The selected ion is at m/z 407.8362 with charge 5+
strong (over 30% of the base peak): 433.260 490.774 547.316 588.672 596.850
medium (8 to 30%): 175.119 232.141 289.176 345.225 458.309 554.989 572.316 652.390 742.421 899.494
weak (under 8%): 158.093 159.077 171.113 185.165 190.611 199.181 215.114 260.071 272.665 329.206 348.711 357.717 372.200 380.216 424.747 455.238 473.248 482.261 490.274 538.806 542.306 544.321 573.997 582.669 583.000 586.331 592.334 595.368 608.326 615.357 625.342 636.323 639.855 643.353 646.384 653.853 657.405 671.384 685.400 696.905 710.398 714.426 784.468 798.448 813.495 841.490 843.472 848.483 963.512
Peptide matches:
1) TGLTNRTVVIDGRGHLLGR, probability 0.99
PTMs: none; Theoretical neutral mass: 2034.1447 Da; Intensity explained: 72%; Protein: Large ribosomal subunit protein uL13 (RpL13A, Q9VNE9); Organism: Drosophila melanogaster; Measured neutral mass: 2034.145 Da; Order not fixed by the main ion series: T1-G2, N5-R6, G12-R13
Ions assigned: 433.260 y8(2+), 588.672 y16(3+), 490.774 y9(2+), 547.316 y10(2+), 596.850 y11(2+), 345.225 y3, 232.141 y2, 289.176 y8(3+), 652.390 y6, 554.989 y15(3+), 458.309 y4, 175.119 y1, 159.077 b2, 424.747 y8-NH3(2+), 473.248 int. TNRT, 696.905 y13(2+), 482.261 y9-NH3(2+), 643.353 b6, 372.200 int. TNR, 646.384 y12(2+), 963.512 y9-NH3, 215.114 y2-NH3, 171.113 int. GL, 158.093 y1-NH3, 538.806 y10-NH3(2+), 848.483 y8-NH3, 595.368 y5, 843.472 b8, 625.342 b6-H2O, 615.357 a6

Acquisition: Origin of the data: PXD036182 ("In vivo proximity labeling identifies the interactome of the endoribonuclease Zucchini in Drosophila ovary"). Source species: Drosophila melanogaster. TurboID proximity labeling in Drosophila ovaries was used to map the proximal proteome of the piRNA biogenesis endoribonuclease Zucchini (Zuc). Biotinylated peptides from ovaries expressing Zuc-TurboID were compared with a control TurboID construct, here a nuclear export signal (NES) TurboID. Conditions of this sample: material: ovary; genotype: transgenic Zucchini-TurboID; treatment: bait: Zucchini-TurboID; extract: streptavidin-enriched biotinylated peptides. The enzyme used for digestion was trypsin. For these measurements the instrument was Orbitrap Eclipse and fragmentation was done by HCD.